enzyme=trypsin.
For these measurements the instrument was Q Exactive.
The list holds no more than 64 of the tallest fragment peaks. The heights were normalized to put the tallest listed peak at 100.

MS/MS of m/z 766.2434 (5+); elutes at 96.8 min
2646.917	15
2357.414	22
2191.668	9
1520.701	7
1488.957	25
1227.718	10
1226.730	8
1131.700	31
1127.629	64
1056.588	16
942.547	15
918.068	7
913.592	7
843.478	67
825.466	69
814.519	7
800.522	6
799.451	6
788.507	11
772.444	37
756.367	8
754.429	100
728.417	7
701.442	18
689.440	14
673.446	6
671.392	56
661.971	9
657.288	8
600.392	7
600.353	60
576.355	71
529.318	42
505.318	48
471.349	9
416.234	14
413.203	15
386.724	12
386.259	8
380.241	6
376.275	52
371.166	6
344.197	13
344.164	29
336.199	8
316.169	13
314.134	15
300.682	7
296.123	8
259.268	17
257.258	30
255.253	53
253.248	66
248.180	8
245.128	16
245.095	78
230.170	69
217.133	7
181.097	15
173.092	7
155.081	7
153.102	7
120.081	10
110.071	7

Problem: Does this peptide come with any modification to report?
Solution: Yes, the peptide is modified: a TMT 6/10/11-plex tag on the N-terminus, oxidation on M12, a TMT 6/10/11-plex tag on K22 and a TMT 6/10/11-plex tag on K30.

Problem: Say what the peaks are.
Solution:
376.28  y1 +K[TMT6plex]
505.32  y2 +E
576.36  y3 +A
689.44  y4 +L
788.51  y5 +V
1131.70  y8 +PFV
1488.96  y9 +K[TMT6plex]
2357.41  y17
416.23  b2 +[TMT6plex]-GE
529.32  b3 +L
600.35  b4 +A
671.39  b5 +A
772.44  b6 +T
843.48  b7 +A
942.55  b8 +V
1056.59  b9 +N
1127.63  b10 +A
754.43  b6-H2O
825.47  b7-H2O
155.08  AT-H2O internal
173.09  AT internal
217.13  PF-CO internal
245.10  PM[Oxidation] internal
245.13  PF internal
296.12  PSE-H2O internal
314.13  PSE internal
344.16  PM[Oxidation]V internal
344.20  PFV internal
413.20  VPSE internal
471.35  LK[TMT6plex] internal
600.39  ELK[TMT6plex] internal
657.29  PM[Oxidation]VPSE internal
701.44  TELK[TMT6plex] internal
120.08  imm F
230.17  tag ion

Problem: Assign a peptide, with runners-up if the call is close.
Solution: [TMT6plex]-GELAATAVNAPM[Oxidation]VPSEVLTELK[TMT6plex]PFVVLAEK[TMT6plex]
Estimated probability: 99%
Other contenders: none

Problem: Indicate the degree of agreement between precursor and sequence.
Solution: We calculate m/z 766.2428, so the error is +0.8 ppm.